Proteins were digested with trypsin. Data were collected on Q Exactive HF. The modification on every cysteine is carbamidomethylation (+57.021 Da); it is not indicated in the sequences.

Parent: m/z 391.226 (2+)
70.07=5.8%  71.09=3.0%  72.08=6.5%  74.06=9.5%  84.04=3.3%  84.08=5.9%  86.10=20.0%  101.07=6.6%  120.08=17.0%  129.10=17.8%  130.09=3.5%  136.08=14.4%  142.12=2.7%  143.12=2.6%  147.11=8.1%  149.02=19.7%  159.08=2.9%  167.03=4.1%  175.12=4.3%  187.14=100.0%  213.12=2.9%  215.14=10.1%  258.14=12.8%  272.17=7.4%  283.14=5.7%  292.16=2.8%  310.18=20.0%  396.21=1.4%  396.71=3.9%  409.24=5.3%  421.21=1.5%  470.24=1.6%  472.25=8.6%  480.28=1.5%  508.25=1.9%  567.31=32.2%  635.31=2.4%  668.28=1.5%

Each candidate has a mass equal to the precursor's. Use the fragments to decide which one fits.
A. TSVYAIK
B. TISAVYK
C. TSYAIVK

TISAVYK, labeled B. The matched b and y ions number 1 for A, 6 for B and 1 for C.

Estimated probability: 0.99
Ion assignments:
187.14  a2
567.31  y5
86.10  Imm-L/I
310.18  y2
129.10  y1-H2O
136.08  Imm-Y
258.14  internal SAV
215.14  b2
74.06  a1
147.11  y1
72.08  Imm-V
84.08  Imm-K-NH3
409.24  y3
130.09  y1-NH3
159.08  internal SA
292.16  y2-H2O
480.28  y4
421.21  internal SAVY